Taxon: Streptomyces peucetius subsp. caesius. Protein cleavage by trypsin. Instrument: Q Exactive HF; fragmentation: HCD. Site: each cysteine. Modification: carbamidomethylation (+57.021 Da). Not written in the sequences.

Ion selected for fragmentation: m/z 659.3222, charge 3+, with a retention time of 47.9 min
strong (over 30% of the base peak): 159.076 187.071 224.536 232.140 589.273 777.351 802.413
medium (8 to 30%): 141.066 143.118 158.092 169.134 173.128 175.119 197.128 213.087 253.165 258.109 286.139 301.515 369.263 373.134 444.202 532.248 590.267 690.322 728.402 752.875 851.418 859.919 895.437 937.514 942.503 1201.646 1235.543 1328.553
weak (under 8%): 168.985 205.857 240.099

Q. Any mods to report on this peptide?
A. No, nothing to report.

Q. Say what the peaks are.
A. {"158.092": "y1-NH3", "159.076": "a2", "169.134": "PV-CO internal", "175.119": "y1", "187.071": "b2", "197.128": "PV internal", "232.140": "y2", "240.099": "b3-H2O", "258.109": "b3", "286.139": "ADV internal", "369.263": "VLR internal", "373.134": "b4", "532.248": "y5", "589.273": "y6", "690.322": "y7", "752.875": "y14++", "777.351": "y8", "802.413": "y15++", "851.418": "y16-NH3++", "859.919": "y16++", "895.437": "y17++", "937.514": "b9", "1235.543": "y12"}

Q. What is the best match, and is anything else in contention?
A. DAADVLRPVFDSTGGQDGR - very high

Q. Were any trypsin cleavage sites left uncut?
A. Zero.

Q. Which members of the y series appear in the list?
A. y1, y2, y5, y6, y7, y8, y12, y14, y15, y16 and y17.

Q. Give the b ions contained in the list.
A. b2, b3, b4 and b9.